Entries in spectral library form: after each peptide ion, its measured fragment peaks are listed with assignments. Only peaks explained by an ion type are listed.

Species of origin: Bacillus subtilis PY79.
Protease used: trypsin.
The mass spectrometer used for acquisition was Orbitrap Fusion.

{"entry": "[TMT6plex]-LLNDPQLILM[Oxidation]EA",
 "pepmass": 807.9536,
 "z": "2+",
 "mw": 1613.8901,
 "peaks": [[685.411, 100, "b_4"], [910.522, 62, "b_6"], [1023.606, 26, "b_7"], [230.171, 13, "intact tag"], [882.527, 13, "a_6"], [226.119, 12, "internal PQ"], [570.383, 11, "b_3"], [995.611, 11, "a_7"], [343.255, 10, "b_1"], [456.340, 9, "b_2"], [782.464, 8, "b_5"], [277.086, 7, "internal M[Oxidation]E"], [261.128, 6, "internal LM[Oxidation]"], [1136.689, 6, "b_8"], [366.134, 5, "y_3"], [249.091, 4, "internal M[Oxidation]E-CO"], [201.088, 4, "y_2-H2O"], [302.136, 4, "y_3-CH4SO"], [259.076, 4, "internal M[Oxidation]E-H2O"], [315.260, 4, "a_1"], [668.385, 3, "b_4-NH3"], [339.204, 2, "internal PQL"], [390.171, 2, "internal LM[Oxidation]E"], [893.495, 2, "b_6-NH3"], [227.176, 2, "internal LI"], [415.220, 2, "y_4-CH4SO"], [199.181, 2, "internal LI-CO"], [101.071, 2, "imm Q"]]}
Match confidence: 99%